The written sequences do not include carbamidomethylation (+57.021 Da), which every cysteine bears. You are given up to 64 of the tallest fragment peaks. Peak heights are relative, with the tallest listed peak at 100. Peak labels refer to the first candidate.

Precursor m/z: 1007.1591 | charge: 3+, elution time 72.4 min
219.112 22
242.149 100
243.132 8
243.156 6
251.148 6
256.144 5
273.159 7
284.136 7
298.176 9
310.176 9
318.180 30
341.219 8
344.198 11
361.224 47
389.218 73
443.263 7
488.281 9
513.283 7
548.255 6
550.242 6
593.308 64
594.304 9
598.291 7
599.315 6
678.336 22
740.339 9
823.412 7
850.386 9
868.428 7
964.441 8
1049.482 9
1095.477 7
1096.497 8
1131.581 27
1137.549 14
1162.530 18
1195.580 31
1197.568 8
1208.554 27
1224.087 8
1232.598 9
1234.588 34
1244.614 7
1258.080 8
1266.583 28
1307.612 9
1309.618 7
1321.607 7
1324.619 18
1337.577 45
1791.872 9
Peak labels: 310.176 [y_2 +YK] | 593.308 [y_4 +PW] | 740.339 [y_5 +M[+15.9949]] | 868.428 [y_6 +K] | 1195.580 [y_9 +PTE] | 598.291 [y_9(2+)] | 1324.619 [y_10 +E] | 1266.583 [y_21(2+)] | 242.149 [b_3 +AVA] | 389.218 [b_4 +F] | 488.281 [b_5 +V] | 1131.581 [y_9-CH4SO] | 1234.588 [y_21-CH4SO(2+)] | 1258.080 [y_21-NH3(2+)] | 361.224 [a_4] | 219.112 [internal AF] | 243.132 [internal IE] | 256.144 [internal PW-CO] | 284.136 [internal PW] | 298.176 [internal PIS] | 318.180 [internal VAF] | 344.198 [internal FVP] | 678.336 [internal PISGWH]
Matches:
1) AVAFVPISGWHGDNMIEPTEKM[+15.9949]PWYK (good)
Modifications: oxidation on M22; Calculated monoisotopic mass: 3018.4408 Da; Precursor mass error: +4.8 ppm; Explained intensity: 67%; Bond coverage: 9 of 25; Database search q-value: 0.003

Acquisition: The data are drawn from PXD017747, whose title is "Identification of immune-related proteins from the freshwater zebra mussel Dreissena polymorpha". Taxon: Dreissena polymorpha. Hemolymph centrifuged into hemocytes (Tri-reagent extraction) and plasma (acetone precipitation); short SDS-PAGE migration, single band, trypsin digestion; nanoLC C18 90 min gradient, Q Exactive HF data-dependent Top20, spectral counting. Proteins were subjected to digestion with trypsin. Recorded on Q Exactive HF.